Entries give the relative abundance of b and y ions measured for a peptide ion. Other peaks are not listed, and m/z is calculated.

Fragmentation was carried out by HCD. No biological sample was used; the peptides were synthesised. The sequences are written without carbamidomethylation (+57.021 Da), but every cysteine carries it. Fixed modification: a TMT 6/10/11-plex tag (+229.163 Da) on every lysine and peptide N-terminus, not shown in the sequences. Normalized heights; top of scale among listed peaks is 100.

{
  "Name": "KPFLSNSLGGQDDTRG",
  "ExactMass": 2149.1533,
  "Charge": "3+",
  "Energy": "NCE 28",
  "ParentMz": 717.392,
  "mzs": [294.218, 333.188, 416.278, 448.215, 472.820, 516.336, 563.242, 573.358, 587.428, 616.874, 673.416, 701.927, 730.437, 748.322, 782.374, 794.467, 805.344, 851.980, 909.494, 918.428, 944.633, 1005.460, 1119.503, 1206.535, 1563.740],
  "intensities": [19, 100, 11, 16, 18, 13, 3, 21, 18, 35, 22, 16, 3, 7, 2, 4, 33, 10, 36, 9, 3, 5, 4, 5, 3],
  "label": ["b1++", "y3", "b3++", "y4", "b4++", "b5++", "y5", "b6++", "b1", "b7++", "b8++", "b9++", "b10++", "y7", "y15++", "b11++", "y8", "b12++", "b13++", "y9", "b4", "y10", "y11", "y12", "y15"]
}

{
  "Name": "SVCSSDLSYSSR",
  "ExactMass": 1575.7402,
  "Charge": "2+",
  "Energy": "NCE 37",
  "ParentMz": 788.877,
  "mzs": [175.119, 262.151, 317.202, 349.183, 416.271, 512.246, 576.301, 599.278, 663.333, 712.362, 750.365, 827.389, 865.392, 914.421, 978.476, 1001.453, 1065.508, 1161.484, 1228.572, 1260.552, 1315.604],
  "intensities": [20, 6, 34, 6, 16, 6, 16, 11, 11, 98, 9, 7, 100, 11, 24, 20, 30, 37, 7, 24, 6],
  "label": ["y1", "y2", "b1", "y3", "b2", "y4", "b3", "y5", "b4", "y6", "b5", "y7", "b6", "y8", "b7", "y9", "b8", "y10", "b9", "y11", "b10"]
}

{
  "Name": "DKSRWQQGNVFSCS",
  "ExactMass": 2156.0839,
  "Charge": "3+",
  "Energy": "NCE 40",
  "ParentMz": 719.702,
  "mzs": [106.050, 266.081, 345.197, 353.113, 395.247, 473.298, 566.337, 630.367, 694.396, 722.907, 779.928, 829.462, 902.997],
  "intensities": [5, 26, 10, 3, 1, 7, 3, 5, 6, 12, 100, 10, 3],
  "label": ["y1", "y2", "b1", "y3", "b3++", "b4++", "b5++", "b6++", "b7++", "b8++", "b9++", "b10++", "b11++"]
}

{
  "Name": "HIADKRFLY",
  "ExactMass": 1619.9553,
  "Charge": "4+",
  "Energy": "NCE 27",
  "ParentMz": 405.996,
  "mzs": [182.081, 184.118, 240.660, 276.179, 295.165, 333.692, 367.229, 393.917, 418.918, 442.940, 478.300, 480.313, 480.634, 535.813, 571.332, 627.874, 666.377],
  "intensities": [6, 11, 3, 2, 1, 2, 63, 4, 2, 4, 29, 4, 10, 35, 100, 21, 3],
  "label": ["y1", "b1++", "b2++", "b3++", "y2", "b4++", "b1", "b6+++", "y8+++", "b7+++", "y5++", "b2", "b8+++", "y6++", "y7++", "y8++", "b4"]
}

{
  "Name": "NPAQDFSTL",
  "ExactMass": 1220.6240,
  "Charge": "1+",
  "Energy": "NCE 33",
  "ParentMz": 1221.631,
  "mzs": [344.213, 441.266, 512.303, 640.362, 710.336, 755.389, 878.425, 902.457, 989.489, 1090.537],
  "intensities": [100, 14, 36, 29, 2, 81, 17, 23, 18, 9],
  "label": ["b1", "b2", "b3", "b4", "y6", "b5", "y8", "b6", "b7", "b8"]
}